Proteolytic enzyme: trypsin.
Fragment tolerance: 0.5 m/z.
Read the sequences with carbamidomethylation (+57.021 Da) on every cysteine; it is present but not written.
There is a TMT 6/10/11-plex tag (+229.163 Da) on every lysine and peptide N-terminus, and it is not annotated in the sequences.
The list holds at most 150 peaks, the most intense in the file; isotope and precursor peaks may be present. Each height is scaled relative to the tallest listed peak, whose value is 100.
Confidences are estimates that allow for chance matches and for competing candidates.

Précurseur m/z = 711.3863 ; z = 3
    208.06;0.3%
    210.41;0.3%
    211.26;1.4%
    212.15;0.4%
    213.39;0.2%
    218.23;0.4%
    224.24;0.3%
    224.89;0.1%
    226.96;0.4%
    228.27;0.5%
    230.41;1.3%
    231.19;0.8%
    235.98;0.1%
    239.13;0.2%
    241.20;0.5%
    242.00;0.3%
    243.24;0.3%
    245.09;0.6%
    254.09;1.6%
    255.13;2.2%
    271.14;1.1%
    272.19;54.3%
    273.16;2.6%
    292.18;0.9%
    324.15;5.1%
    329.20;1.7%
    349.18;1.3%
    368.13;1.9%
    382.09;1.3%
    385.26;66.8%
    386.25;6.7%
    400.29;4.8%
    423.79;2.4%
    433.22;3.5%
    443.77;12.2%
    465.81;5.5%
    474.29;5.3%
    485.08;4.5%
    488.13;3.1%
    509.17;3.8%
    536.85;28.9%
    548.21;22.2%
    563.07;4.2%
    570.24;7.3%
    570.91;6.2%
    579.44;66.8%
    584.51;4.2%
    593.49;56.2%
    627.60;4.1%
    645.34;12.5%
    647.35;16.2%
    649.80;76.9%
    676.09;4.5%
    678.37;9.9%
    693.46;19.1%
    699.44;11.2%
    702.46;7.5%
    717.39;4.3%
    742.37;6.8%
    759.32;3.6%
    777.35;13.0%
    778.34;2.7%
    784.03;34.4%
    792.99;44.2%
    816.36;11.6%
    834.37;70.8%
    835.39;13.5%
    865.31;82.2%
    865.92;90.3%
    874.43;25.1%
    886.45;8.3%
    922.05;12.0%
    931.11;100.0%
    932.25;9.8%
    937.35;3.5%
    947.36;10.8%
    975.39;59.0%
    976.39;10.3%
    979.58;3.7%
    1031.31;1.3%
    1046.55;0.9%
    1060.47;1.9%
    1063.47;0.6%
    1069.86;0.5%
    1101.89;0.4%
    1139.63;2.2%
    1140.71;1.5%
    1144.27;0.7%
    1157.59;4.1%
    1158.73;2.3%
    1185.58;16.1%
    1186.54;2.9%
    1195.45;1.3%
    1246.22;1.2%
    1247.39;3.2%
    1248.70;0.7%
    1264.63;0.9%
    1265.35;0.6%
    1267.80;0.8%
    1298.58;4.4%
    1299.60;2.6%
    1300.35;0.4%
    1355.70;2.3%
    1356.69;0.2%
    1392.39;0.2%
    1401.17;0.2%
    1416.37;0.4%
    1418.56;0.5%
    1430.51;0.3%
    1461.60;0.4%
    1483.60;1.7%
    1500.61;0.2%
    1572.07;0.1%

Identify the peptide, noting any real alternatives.
VATTDEEPILGQTYLPR [near certain]

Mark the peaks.
255.13 y2-NH3; 272.19 y2; 385.26 y3; 386.25 y3 iso1; 400.29 b2; 474.29 y8(2+); 536.85 b8(2+); 548.21 y4; 570.24 y10-H2O(2+); 579.44 y10(2+); 593.49 b9(2+); 649.80 b10(2+); 678.37 b11(2+); 699.44 y12-H2O(2+) or b5-H2O; 717.39 b5; 742.37 b12(2+); 759.32 y6-H2O; 777.35 y6; 778.34 y6 iso1; 784.03 b13-H2O(2+); 792.99 b13(2+); 816.36 y14(2+) or y7-H2O; 834.37 y7; 835.39 y7 iso1; 865.31 b14-H2O(2+); 874.43 b14(2+); 922.05 b15-H2O(2+); 931.11 b15(2+); 947.36 y8 or a7; 975.39 b7; 976.39 b7 iso1; 979.58 b16(2+); 1139.63 y10-H2O; 1140.71 y10-H2O iso1; 1157.59 y10; 1158.73 y10 iso1; 1185.58 b9; 1186.54 b9 iso1; 1298.58 b10; 1299.60 b10 iso1; 1355.70 b11; 1356.69 b11 iso1

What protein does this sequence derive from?
Sulfite reductase [NADPH] hemoprotein beta-component (cysI, Q8X7U2), residues 198 to 214.

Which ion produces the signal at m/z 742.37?
The signal at m/z 742.37 corresponds to b12(2+), namely the first 12 residues (VATTDEEPILGQ), charge 2+.

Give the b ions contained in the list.
b2, b5, b7, b8, b9, b10, b11, b12, b13, b14, b15 and b16.

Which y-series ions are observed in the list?
y2, y3, y4, y6, y7, y8 and y10.